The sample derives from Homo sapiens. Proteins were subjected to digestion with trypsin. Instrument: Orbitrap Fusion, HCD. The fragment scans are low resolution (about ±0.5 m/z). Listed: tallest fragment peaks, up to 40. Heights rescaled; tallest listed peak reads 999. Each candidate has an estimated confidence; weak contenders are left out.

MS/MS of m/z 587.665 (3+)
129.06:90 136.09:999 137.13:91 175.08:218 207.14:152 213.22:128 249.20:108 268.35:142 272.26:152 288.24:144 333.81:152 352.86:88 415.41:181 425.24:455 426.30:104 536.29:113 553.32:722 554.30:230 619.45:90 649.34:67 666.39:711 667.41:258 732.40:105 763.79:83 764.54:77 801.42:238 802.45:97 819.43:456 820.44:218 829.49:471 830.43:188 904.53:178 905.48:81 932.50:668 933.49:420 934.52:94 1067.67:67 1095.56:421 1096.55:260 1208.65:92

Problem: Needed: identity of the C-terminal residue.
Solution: It is arginine (R).

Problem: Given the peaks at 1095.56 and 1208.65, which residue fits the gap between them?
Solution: The distance between the peaks is 113.09, which fits the residue mass of leucine or isoleucine (L/I), 113.08.

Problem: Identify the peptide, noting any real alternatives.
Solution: SFIRDLSLYLQHIR
Reliability: 99%

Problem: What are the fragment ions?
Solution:
mz,ion
136.09,imm. Y
175.08,y1
207.14,a2
213.22,y3^2+
288.24,y2
333.81,y5^2+
415.41,y6^2+
425.24,y3
426.30,y3 13C
536.29,y4-NH3
553.32,y4
554.30,y4 13C
619.45,b5
649.34,y5-NH3
666.39,y5
667.41,y5 13C
732.40,b6
763.79,y12^2+
801.42,b7-H2O
802.45,b7-H2O 13C
819.43,b7
820.44,b7 13C
829.49,y6
830.43,y6 13C
932.50,b8
933.49,b8 13C
1067.67,a9
1095.56,b9
1096.55,b9 13C
1208.65,b10

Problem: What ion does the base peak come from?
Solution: Assignment for m/z 136.09: imm. Y, i.e. the immonium ion of tyrosine.

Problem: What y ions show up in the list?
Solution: y1, y2, y3, y4, y5, y6 and y12.

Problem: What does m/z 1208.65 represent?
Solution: The ion b10 accounts for m/z 1208.65: the first 10 residues (SFIRDLSLYL), charge 1+.

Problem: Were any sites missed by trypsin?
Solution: 1 missed, following R4.